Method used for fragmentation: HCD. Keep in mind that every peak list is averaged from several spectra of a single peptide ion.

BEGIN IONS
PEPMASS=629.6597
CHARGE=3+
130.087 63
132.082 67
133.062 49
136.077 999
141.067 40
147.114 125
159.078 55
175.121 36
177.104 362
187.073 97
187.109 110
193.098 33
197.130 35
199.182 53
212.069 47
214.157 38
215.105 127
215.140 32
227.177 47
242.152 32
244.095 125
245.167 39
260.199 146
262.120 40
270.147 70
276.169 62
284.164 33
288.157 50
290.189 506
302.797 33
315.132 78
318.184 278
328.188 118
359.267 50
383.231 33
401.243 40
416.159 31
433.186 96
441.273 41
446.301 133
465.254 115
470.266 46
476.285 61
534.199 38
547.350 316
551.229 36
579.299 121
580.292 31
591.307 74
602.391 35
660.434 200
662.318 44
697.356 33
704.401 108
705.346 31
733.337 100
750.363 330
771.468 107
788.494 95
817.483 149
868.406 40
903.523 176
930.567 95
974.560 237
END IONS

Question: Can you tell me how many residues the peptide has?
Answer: Its length is 16 residues.

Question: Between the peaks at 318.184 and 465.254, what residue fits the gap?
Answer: Peak-to-peak difference 147.070; matches phenylalanine (F), residue mass 147.068.

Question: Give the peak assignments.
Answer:
y1 +K 147.114
y2 +L 260.199
y3 +V 359.267
y4 +S 446.301
y5 +T 547.350
y6 +I 660.434
y7 +Q 788.494
y8 +D 903.523
y9 +A 974.560
b2 +[Carbamidomethyl]-FL 318.184
b3 +F 465.254
b4 +N 579.299
b6 +NG 750.363
y1-NH3 130.087
y4-NH3++ 215.140
y7-NH3 771.468
b6-NH3 733.337
a1 177.104
a2 290.189
internal AD-CO 159.078
internal AD 187.073
internal SV 187.109
internal QI-CO 214.157
internal QI 242.152
internal DQ 244.095
internal FN 262.120
internal TSV-H2O 270.147
internal TSV 288.157
internal ADQ 315.132
internal ITSV 401.243
internal FNNG 433.186
immonium Y 136.077

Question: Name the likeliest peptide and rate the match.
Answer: [Carbamidomethyl]-FLFNNGYADQITSVLK, probability 0.99

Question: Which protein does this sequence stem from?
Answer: Bifunctional aldehyde-alcohol dehydrogenase AdhE (adhE, P0A9Q7), residues 489 to 504.

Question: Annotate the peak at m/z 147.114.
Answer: Ion y1 is the peak at m/z 147.114: the last residue (K), charge 1+.

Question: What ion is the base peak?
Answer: m/z 136.077 corresponds to immonium Y, i.e. the immonium ion of tyrosine.

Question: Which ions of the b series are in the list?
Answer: b2, b3, b4 and b6.